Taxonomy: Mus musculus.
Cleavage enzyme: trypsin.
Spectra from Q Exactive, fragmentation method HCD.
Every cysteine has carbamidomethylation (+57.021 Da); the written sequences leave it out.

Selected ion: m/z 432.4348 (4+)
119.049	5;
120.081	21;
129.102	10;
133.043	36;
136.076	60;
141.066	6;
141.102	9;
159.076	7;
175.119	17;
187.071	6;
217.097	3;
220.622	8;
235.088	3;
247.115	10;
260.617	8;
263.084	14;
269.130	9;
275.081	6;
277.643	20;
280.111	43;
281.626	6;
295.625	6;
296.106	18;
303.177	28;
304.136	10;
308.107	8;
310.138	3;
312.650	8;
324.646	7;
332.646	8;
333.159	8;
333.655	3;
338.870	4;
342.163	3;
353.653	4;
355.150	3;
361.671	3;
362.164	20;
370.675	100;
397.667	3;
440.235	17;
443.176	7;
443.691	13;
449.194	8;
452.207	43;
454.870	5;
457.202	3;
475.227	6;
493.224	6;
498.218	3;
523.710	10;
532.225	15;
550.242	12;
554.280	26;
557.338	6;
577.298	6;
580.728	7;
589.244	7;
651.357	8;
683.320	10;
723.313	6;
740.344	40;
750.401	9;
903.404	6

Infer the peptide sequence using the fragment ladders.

The 4+ precursor ion, m/z 432.4348, has neutral mass 1725.710 Da.

Reading the y ions from the C-terminus, with water plus a proton (19.018) as the start:
y1 175.119: +156.101 = R
y2 303.177: +128.058 = Q
y3 440.235: +137.058 = H
y4 554.280: +114.045 = N
y5 683.320: +129.040 = E
y6 740.344: +57.024 = G
y7 903.404: +163.060 = Y
Spacing between the final y ion and MH+: 823.31 = residues not identified by this step

The b-ion series, read from the N-terminus, with a start of 1.007 (one proton):
b2 308.107: +307.100 = possibly C(+57.02) + F
b? 550.242: +242.135 = possibly E + L/I, or K + N

b 550.242 plus y 903.404 differs from the neutral mass plus two protons by 274.08 = possibly C(+57.02) + N

These steps get as far as [307.100][242.135][274.08]YGENHQR, leaving the gaps open.

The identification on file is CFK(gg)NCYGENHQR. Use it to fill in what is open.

- C(cam)F: calculated 307.099, observed 307.100
- K(gg): calculated 242.138, observed 242.135
- NC(cam): calculated 274.074, observed 274.08
Whole peptide: calculated 1725.710 Da, measured 1725.710.

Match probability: 0.99
Ion assignments: 175.119: y1 +R, 303.177: y2 +Q, 440.235: y3 +H, 220.622: y3²⁺, 554.280: y4 +N, 277.643: y4²⁺, 683.320: y5 +E, 342.163: y5²⁺, 740.344: y6 +G, 370.675: y6²⁺, 903.404: y7 +Y, 452.207: y7²⁺, 532.225: y8²⁺ +C, 355.150: y8³⁺, 589.244: y9²⁺ +N, 308.107: b2 +CF, 550.242: b3 +K(gg), 332.646: b4²⁺ +N, 269.130: y4-NH3²⁺, 333.159: y5-H2O²⁺, 723.313: y6-NH3, 361.671: y6-H2O²⁺, 362.164: y6-NH3²⁺, 443.691: y7-NH3²⁺, 523.710: y8-NH3²⁺, 580.728: y9-NH3²⁺, 133.043: a1, 280.111: a2, 159.076: int. GE-CO, 187.071: int. GE, 275.081: int. NC, 120.081: imm. F, 136.076: imm. Y